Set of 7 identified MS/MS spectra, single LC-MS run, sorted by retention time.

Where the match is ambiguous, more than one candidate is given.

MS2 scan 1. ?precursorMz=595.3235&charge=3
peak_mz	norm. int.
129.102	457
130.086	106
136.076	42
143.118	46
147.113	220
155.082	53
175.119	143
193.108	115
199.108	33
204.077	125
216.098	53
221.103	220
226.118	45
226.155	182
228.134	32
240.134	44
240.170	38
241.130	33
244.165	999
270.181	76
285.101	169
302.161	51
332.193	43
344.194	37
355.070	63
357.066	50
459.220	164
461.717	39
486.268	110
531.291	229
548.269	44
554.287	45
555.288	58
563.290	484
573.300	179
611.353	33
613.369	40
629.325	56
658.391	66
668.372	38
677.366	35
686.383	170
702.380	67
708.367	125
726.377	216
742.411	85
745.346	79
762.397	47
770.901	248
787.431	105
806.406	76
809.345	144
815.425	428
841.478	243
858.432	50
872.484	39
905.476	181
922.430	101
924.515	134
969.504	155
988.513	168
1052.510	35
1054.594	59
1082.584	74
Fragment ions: 147.113 (y1 +K); 244.165 (y2 +P); 702.380 (y6); 872.484 (y8 +GI); 486.268 (b4); 573.300 (b5 +S); 686.383 (b6 +I); 815.425 (b7 +E); 969.504 (b9 +PG); 1082.584 (b10 +I); 770.901 (b14^2); 129.102 (y1-18); 130.086 (y1-17); 226.155 (y2-18); 241.130 (b2-17); 555.288 (b5-18); 668.372 (b6-18); 658.391 (a6); 787.431 (a7); 1054.594 (a10); 344.194 (internal-SQK); 459.220 (internal-SQKD); 611.353 (internal-PGISQK)
Matches:
  TRLDSIEPGISQKDPK: high

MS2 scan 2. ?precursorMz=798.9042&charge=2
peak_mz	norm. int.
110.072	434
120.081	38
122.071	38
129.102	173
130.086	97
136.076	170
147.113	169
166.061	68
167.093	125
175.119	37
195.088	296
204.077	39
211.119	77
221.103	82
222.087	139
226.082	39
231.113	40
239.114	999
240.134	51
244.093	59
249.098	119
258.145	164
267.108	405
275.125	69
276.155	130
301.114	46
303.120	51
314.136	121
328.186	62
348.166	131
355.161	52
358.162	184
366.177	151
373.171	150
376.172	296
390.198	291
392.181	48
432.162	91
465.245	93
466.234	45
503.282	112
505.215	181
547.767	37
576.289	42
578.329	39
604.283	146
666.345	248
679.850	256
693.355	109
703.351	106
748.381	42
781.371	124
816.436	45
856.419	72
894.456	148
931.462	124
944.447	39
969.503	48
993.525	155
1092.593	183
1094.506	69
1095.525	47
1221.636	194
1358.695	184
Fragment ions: 147.113 (y1 +K); 276.155 (y2 +E); 390.198 (y3 +N); 503.282 (y4 +L); 666.345 (y5 +Y); 781.371 (y6 +D); 894.456 (y7 +L); 993.525 (y8 +V); 1092.593 (y9 +V); 1221.636 (y10 +E); 1358.695 (y11 +H); 679.850 (y11^2); 748.381 (y12^2 +H); 239.114 (b2 +TH); 376.172 (b3 +H); 505.215 (b4 +E); 604.283 (b5 +V); 703.351 (b6 +V); 816.436 (b7 +L); 931.462 (b8 +D); 466.234 (b8^2); 547.767 (b9^2 +Y); 129.102 (y1-18); 130.086 (y1-17); 258.145 (y2-18); 373.171 (y3-17); 221.103 (b2-18); 358.162 (b3-18); 211.119 (a2); 576.289 (a5); 226.082 (internal-NE-18); 244.093 (internal-NE); 249.098 (internal-HE-18); 267.108 (internal-HE); 275.125 (internal-HH); 328.186 (internal-EVV); 348.166 (internal-HEV-18); 366.177 (internal-HEV); 392.181 (internal-LDY); 465.245 (internal-HEVV); 110.072 (immonium H); 136.076 (immonium Y)
Matches:
  THHEVVLDYLNEK: high

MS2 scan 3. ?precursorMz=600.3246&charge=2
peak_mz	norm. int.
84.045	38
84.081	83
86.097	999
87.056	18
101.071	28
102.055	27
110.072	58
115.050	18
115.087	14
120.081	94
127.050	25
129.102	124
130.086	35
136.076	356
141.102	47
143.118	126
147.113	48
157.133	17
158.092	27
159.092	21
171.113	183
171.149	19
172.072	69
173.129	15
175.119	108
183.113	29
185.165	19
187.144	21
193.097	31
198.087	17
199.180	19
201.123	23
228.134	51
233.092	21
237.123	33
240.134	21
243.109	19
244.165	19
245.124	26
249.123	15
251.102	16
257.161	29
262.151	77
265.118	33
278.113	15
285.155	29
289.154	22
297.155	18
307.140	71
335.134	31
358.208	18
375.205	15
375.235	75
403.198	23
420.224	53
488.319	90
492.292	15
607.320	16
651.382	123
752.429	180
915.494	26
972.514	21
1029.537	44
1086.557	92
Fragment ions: 175.119 (y1 +R); 262.151 (y2 +S); 375.235 (y3 +L); 488.319 (y4 +L); 651.382 (y5 +Y); 752.429 (y6 +T); 915.494 (y7 +Y); 972.514 (y8 +G); 1029.537 (y9 +G); 1086.557 (y10 +G); 171.113 (b2 +LG); 228.134 (b3 +G); 285.155 (b4 +G); 158.092 (y1-17); 245.124 (y2-17); 358.208 (y3-17); 143.118 (a2); 257.161 (a4); 87.056 (internal-GG-28); 115.050 (internal-GG); 172.072 (internal-GGG); 173.129 (internal-LS-28); 183.113 (internal-LS-18); 201.123 (internal-LS); 237.123 (internal-YT-28); 265.118 (internal-YT); 278.113 (internal-GGY); 335.134 (internal-GGGY); 86.097 (immonium L/I); 136.076 (immonium Y)
Matches:
  LGGGYTYLLSR: high

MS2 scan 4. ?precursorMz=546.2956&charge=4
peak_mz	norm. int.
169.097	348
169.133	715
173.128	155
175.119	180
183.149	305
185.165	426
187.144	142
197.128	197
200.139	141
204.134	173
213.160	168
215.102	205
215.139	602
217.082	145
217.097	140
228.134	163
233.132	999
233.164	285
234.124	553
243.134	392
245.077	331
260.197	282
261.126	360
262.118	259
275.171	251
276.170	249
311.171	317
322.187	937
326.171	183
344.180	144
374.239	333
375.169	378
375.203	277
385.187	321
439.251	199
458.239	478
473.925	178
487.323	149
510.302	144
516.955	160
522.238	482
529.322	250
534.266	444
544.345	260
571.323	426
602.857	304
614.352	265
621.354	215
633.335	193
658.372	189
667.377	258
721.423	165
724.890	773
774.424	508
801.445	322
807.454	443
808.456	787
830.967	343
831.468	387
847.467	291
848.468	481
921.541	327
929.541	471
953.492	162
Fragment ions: 260.197 (y2 +LK); 374.239 (y3 +N); 487.323 (y4 +I); 544.345 (y5 +G); 801.445 (y7 +EQ); 929.541 (y8 +K); 529.322 (y9^2 +K); 602.857 (y10^2 +F); 667.377 (y11^2 +E); 724.890 (y12^2 +D); 774.424 (y13^2 +V); 830.967 (y14^2 +L); 261.126 (b2 +M[Oxidation]I); 375.169 (b3 +N); 522.238 (b4 +F); 658.372 (y11-18^2); 197.128 (b2-64); 311.171 (b3-64); 458.239 (b4-64); 571.323 (b5-64); 233.132 (a2); 375.203 (internal-INF); 831.468 (y14^2 iso1)
Matches:
  M[Oxidation]INFLVDEFKKEQGINLK: high

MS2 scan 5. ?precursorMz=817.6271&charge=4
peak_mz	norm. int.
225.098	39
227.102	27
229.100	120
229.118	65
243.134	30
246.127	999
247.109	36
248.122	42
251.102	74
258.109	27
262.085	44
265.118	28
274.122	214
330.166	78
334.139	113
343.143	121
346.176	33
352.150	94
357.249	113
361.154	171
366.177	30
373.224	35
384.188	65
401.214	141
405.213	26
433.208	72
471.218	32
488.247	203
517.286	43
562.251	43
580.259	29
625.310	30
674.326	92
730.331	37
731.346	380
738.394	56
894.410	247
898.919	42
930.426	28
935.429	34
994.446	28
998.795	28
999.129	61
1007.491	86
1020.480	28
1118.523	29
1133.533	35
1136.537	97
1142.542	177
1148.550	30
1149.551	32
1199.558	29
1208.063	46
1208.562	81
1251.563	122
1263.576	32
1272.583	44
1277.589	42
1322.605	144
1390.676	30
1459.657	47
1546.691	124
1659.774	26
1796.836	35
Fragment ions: 401.214 (y3 +PER); 488.247 (y4 +S); 674.326 (y5 +W); 731.346 (y6 +G); 366.177 (y6^2); 894.410 (y7 +Y); 1007.491 (y8 +L); 1136.537 (y9 +E); 1251.563 (y10 +D); 1322.605 (y11 +A); 1459.657 (y12 +H); 730.331 (y12^2); 1546.691 (y13 +S); 1659.774 (y14 +I); 1796.836 (y15 +H); 898.919 (y15^2); 1020.480 (y17^2 +KD); 1142.542 (y19^2 +PF); 1208.063 (y20^2 +M); 1272.583 (y21^2 +E); 998.795 (y25^3); 274.122 (b2 +C[Carbamidomethyl]L); 361.154 (b3 +S); 384.188 (y3-17); 471.218 (y4-17); 1118.523 (y9-18); 1133.533 (y19-18^2); 1199.558 (y20-17^2); 1263.576 (y21-18^2); 343.143 (b3-18); 246.127 (a2); 225.098 (internal-SH); 227.102 (internal-PE); 229.100 (internal-MP); 229.118 (internal-VE); 243.134 (internal-EL); 247.109 (internal-YT-18); 251.102 (internal-SY); 265.118 (internal-YT); 330.166 (internal-TVE); 334.139 (internal-SYT-18); 352.150 (internal-SYT); 373.224 (internal-PFK); 625.310 (internal-PFKDH); 738.394 (internal-PFKDHI); 999.129 (y25^3 iso1); 1208.562 (y20^2 iso1)
Matches:
  C[Carbamidomethyl]LSYTVEMPFKDHISHADELYGWSPER: high

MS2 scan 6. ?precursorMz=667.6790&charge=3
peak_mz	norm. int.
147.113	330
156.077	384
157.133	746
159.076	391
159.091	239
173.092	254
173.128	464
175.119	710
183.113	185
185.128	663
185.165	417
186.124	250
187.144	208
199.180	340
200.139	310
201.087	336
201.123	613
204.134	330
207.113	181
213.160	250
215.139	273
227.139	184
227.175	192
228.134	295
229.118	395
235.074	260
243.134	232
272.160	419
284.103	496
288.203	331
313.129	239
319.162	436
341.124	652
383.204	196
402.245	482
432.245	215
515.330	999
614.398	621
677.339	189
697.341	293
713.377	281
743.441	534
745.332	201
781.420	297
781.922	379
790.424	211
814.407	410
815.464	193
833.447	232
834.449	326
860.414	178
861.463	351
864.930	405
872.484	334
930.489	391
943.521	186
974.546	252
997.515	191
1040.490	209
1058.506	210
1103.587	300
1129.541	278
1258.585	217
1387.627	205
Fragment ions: 147.113 (y1 +K); 677.339 (y5); 790.424 (y6 +I); 861.463 (y7 +A); 974.546 (y8 +L); 1103.587 (y9 +E); 185.128 (b2 +AL); 157.133 (a2)
Matches:
  ALVEAEGDIELAIENMRK: fairly high

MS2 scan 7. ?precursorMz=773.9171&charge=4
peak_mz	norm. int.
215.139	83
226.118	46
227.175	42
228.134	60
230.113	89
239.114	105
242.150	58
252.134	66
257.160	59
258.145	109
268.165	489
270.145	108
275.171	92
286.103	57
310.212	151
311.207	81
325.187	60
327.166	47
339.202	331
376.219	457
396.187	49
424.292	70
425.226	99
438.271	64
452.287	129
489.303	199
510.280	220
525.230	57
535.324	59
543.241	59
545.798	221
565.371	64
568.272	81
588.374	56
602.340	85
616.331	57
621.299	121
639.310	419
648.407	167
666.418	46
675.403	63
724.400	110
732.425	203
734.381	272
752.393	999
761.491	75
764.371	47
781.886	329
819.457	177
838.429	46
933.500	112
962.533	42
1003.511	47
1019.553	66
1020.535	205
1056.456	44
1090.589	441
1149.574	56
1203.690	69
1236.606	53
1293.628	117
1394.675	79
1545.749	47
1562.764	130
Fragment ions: 275.171 (y2 +QK); 376.219 (y3 +T); 489.303 (y4 +I); 588.374 (y5 +V); 675.403 (y6 +S); 732.425 (y7 +G); 819.457 (y8 +S); 933.500 (y9 +N); 1020.535 (y10 +S); 1149.574 (y11 +E); 1236.606 (y12 +S); 1293.628 (y13 +G); 1394.675 (y14 +T); 1562.764 (y16 +PA); 781.886 (y16^2); 838.429 (y17^2 +L); 239.114 (b2 +HT); 568.272 (b5 +VTE); 639.310 (b6 +A); 752.393 (b7 +I); 425.226 (b8^2 +P); 962.533 (b9 +L); 1019.553 (b10 +G); 510.280 (b10^2); 1090.589 (b11 +A); 545.798 (b11^2); 602.340 (b12^2 +I); 257.160 (y2-18); 258.145 (y2-17); 1003.511 (y10-17); 1545.749 (y16-17); 621.299 (b6-18); 734.381 (b7-18); 724.400 (a7); 215.139 (internal-LT); 227.175 (internal-IL); 230.113 (internal-TQ); 242.150 (internal-LGA); 252.134 (internal-PAT-18); 268.165 (internal-PLG); 270.145 (internal-PAT); 327.166 (internal-PATG); 339.202 (internal-PLGA); 452.287 (internal-PLGAI); 543.241 (internal-PATGSE); 565.371 (internal-PLGAIL)
Matches:
  HTVTEAIPLGAILTLPATGSESNSGSVITQK: high

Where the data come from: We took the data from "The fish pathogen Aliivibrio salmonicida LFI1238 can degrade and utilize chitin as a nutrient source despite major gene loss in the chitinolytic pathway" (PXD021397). This one is from Aliivibrio salmonicida LFI1238. The study tests whether the fish pathogen Aliivibrio salmonicida LFI1238 can degrade and use chitin despite gene decay in its chitinolytic pathway. Proteomics was done on cultures grown on beta-chitin as the sole carbon source, split into supernatant, cell pellet and substrate-bound fractions, to detect the chitinase and lytic polysaccharide monooxygenases. Experimental condition: strain: LFI1238; medium: minimal medium with 1% beta-chitin as sole carbon source; time: mid-exponential phase. Protein digestion was performed with trypsin. Note that the data were acquired on Q Exactive with HCD fragmentation.